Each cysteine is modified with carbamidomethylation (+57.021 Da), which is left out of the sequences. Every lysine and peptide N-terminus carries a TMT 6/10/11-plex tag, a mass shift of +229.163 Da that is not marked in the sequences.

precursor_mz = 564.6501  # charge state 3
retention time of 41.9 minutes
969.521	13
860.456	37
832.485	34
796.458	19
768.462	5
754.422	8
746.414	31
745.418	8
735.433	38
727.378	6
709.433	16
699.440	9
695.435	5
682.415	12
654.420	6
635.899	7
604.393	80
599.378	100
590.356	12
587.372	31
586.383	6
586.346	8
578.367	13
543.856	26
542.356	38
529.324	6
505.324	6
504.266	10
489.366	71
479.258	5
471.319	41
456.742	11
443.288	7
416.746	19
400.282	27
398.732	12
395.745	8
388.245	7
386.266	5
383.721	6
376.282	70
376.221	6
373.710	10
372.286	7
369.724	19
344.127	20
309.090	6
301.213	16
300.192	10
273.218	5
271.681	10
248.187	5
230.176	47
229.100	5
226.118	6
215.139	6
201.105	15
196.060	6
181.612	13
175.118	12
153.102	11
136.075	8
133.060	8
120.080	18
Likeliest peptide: AVAAGM[Oxidation]NPMDLK, probability 99%
Modified residues: oxidation on M6
Calculated mass: 1690.9152 Da
Error: +7.8 ppm
Share of listed intensity explained: 59%
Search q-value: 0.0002
Precursor neutral mass: 1690.928 Da
Peak annotations: b5 at 599.378, y3 at 604.393, y2 at 489.366, y1 at 376.282, b3 at 471.319, y4 at 735.433, b4 at 542.356, b7 at 860.456, y5 at 832.485, y3-NH3 at 587.372, b6 at 746.414, b2 at 400.282, y5 2+ at 416.746, b7-CH4SO at 796.458, b1 at 301.213, b6-CH4SO at 682.415, a2 at 372.286, y3-H2O at 586.383, a1 at 273.218

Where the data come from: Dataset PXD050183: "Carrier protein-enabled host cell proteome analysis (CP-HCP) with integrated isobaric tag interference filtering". The sample was prepared from Escherichia coli. Experimental condition: strain: DH5-alpha; material: cell lysate digest; medium: LB broth. The digestion used trypsin. Instrument: Orbitrap Fusion, HCD.